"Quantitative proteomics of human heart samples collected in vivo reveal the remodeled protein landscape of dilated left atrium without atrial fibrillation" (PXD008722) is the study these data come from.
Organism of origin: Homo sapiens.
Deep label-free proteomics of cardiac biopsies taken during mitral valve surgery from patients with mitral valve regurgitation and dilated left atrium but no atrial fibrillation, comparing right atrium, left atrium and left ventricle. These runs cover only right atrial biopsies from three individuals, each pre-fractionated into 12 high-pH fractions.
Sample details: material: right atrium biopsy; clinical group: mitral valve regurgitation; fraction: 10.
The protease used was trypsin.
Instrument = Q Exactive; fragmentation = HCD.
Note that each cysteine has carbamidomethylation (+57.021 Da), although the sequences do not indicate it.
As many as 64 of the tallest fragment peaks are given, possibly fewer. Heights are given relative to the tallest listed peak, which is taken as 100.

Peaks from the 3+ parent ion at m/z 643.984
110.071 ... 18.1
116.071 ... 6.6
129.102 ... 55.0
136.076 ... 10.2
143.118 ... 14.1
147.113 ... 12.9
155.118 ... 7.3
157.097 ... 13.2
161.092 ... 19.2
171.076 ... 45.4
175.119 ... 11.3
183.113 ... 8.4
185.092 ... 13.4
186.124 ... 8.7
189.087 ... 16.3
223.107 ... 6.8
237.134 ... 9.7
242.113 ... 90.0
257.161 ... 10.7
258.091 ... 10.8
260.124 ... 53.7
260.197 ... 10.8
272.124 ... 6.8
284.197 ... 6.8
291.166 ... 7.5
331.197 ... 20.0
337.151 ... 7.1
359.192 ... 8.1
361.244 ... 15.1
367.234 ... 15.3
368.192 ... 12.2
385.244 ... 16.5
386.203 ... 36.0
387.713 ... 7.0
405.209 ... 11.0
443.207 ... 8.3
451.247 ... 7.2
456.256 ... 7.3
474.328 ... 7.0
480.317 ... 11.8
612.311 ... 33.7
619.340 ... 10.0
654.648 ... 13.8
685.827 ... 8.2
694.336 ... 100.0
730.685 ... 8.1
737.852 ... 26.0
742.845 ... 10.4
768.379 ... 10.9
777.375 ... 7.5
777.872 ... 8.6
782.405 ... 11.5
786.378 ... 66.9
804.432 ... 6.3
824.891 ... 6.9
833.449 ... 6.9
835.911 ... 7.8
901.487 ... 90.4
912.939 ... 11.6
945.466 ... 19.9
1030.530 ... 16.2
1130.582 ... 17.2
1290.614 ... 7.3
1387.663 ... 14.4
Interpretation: TSAVPSPCGKYYTLNGSK, firm, 99%
Mods: only the fixed ones
Elemental formula: C84H132N22O28S
Monoisotopic mass: 1928.9302 Da
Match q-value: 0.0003
Source protein: Very long-chain specific acyl-CoA dehydrogenase, mitochondrial (ACADVL, P49748)
Protein positions: 230-247
Organism: Homo sapiens
Measured neutral mass: 1928.930 Da
Peak identities:
147.113  y1
291.166  y3
405.209  y4
619.340  y6
782.405  y7
945.466  y8
1130.582  y10
1290.614  y11
1387.663  y12
694.336  y12²⁺
737.852  y13²⁺
786.378  y14²⁺
835.911  y15²⁺
189.087  b2
260.124  b3
359.192  b4
129.102  y1-H2O
685.827  y12-NH3²⁺
777.375  y14-H2O²⁺
777.872  y14-NH3²⁺
171.076  b2-H2O
242.113  b3-H2O
161.092  a2
331.197  a4
157.097  PS-CO internal
185.092  PS internal
186.124  GK internal
258.091  PC internal
386.203  TLNG internal
443.207  PCGK internal
136.076  imm(Y)